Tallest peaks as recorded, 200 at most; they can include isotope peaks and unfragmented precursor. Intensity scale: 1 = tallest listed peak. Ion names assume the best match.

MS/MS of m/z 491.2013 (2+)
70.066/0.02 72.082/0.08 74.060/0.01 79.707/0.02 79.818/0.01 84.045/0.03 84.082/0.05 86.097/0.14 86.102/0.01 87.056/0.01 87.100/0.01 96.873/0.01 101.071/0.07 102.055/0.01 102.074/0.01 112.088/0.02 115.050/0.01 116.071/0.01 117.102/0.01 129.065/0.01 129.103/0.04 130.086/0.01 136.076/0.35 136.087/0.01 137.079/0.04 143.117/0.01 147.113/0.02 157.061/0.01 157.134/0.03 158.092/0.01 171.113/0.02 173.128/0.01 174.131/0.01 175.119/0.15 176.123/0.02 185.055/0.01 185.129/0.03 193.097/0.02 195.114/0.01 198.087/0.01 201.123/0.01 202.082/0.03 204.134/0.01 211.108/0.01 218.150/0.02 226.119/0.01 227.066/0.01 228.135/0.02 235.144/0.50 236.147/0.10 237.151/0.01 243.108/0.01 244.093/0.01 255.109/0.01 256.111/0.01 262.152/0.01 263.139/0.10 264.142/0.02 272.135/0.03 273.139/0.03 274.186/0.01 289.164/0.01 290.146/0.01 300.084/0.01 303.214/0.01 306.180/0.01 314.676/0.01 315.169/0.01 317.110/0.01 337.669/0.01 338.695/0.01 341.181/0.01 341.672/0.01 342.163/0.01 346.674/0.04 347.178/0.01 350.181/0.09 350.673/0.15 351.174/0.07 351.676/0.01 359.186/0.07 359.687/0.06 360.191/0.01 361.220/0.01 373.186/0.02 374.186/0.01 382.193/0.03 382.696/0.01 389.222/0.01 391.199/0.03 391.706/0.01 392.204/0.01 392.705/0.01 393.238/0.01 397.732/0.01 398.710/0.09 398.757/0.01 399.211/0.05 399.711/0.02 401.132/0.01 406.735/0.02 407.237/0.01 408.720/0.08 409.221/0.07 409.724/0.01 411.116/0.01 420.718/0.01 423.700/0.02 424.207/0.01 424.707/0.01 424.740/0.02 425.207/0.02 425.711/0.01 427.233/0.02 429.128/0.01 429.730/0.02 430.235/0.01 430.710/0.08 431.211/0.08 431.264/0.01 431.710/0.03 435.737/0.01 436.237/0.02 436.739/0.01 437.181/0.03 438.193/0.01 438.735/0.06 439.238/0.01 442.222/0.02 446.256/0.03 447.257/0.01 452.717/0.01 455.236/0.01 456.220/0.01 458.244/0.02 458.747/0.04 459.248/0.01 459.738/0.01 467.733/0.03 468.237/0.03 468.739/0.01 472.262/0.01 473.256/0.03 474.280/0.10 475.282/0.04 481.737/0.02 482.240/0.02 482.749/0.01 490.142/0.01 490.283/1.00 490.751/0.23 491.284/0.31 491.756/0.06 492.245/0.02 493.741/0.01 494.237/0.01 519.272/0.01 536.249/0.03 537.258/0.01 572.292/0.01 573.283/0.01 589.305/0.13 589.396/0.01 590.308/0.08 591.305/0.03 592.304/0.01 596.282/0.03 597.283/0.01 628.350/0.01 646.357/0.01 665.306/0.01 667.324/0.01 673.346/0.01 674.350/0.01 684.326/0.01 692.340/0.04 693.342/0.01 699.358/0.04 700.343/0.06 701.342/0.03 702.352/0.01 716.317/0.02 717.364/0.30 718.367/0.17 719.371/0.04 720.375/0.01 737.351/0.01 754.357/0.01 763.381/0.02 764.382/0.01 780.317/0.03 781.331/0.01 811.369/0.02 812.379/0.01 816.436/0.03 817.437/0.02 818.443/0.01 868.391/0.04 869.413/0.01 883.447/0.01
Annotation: 72.082: immonium V; 84.045: immonium E-H2O; 87.056: immonium N; 102.055: immonium E; 112.088: immonium R-NH3; 158.092: y1-NH3; 175.119: y1; 176.123: y1 isotope; 185.055: b2-NH3; 202.082: b2; 272.135: y2-H2O; 290.146: y2; 300.084: b3-NH3; 317.110: b3; 373.186: y3-CH4SO; 374.186: y3-CH4SO isotope; 429.128: b4-NH3; 437.181: y3; 536.249: y4; 716.317: y6-CH4SO; 780.317: y6
Peptide call: SNDEVM[Oxidation]DR, probable
Modified residues: oxidation on M6
Calculated mass: 980.3869 Da
Matched intensity: 8%
Order taken from the database: S1-N2

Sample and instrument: Recorded for this sample: organism: Synechococcus; treatment: cyanophage infection. The protease used was trypsin. Acquisition: HCD on Q Exactive.